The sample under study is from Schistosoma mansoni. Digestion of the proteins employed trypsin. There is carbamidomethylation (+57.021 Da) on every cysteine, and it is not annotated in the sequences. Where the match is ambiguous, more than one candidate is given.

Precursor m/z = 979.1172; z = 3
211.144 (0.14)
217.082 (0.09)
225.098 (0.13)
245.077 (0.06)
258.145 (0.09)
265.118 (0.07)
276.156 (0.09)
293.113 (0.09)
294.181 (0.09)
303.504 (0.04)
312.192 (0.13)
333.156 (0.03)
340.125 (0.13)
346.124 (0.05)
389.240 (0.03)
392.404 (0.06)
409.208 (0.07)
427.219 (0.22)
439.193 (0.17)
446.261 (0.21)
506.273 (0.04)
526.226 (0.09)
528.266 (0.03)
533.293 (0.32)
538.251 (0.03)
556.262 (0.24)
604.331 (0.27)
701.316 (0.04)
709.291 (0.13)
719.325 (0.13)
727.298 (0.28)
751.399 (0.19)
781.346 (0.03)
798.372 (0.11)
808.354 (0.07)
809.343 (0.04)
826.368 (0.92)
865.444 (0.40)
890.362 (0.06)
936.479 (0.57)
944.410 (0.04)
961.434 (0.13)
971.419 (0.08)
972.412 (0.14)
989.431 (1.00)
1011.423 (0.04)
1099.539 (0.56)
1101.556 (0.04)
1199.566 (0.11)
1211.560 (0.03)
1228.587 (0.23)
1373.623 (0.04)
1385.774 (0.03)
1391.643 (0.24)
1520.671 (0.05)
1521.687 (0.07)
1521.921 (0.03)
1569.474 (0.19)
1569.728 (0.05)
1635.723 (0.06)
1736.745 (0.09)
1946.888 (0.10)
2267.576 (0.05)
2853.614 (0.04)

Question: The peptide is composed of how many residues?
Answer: It has 26 residues.

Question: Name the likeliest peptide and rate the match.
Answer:
1. SHDVSSNVYPLTDEYEYANFASGLEK (confidence 0.99)

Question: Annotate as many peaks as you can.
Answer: y2 = 276.16; y3 = 389.24; y4 = 446.26; y5 = 533.29; y6 = 604.33; y7 = 751.40; y8 = 865.44; y9 = 936.48; y10 = 1099.54; y11 = 1228.59; y12 = 1391.64; y14 = 1635.72; y15 = 1736.75; y17 = 1946.89; b2 = 225.10; b3 = 340.13; b4 = 439.19; b5 = 526.23; b7 = 727.30; b8 = 826.37; b9 = 989.43; b11 = 1199.57; y2-H2O = 258.15; y11-NH3 = 1211.56; y12-H2O = 1373.62; b7-H2O = 709.29; b8-H2O = 808.35; b8-NH3 = 809.34; b9-H2O = 971.42; b9-NH3 = 972.41; a8 = 798.37; a9 = 961.43; int. PL = 211.14; int. TD = 217.08; int. DE = 245.08; int. EY-CO = 265.12; int. EY = 293.11; int. PLT-H2O = 294.18; int. PLT = 312.19; int. ANF = 333.16; int. TDE = 346.12; int. PLTD = 427.22; int. PLTDE = 556.26; int. PLTDEY = 719.33

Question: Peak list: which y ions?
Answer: y2, y3, y4, y5, y6, y7, y8, y9, y10, y11, y12, y14, y15 and y17.

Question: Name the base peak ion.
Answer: The identity of the m/z 989.431 peak is b9: the first 9 residues (SHDVSSNVY), charge 1+.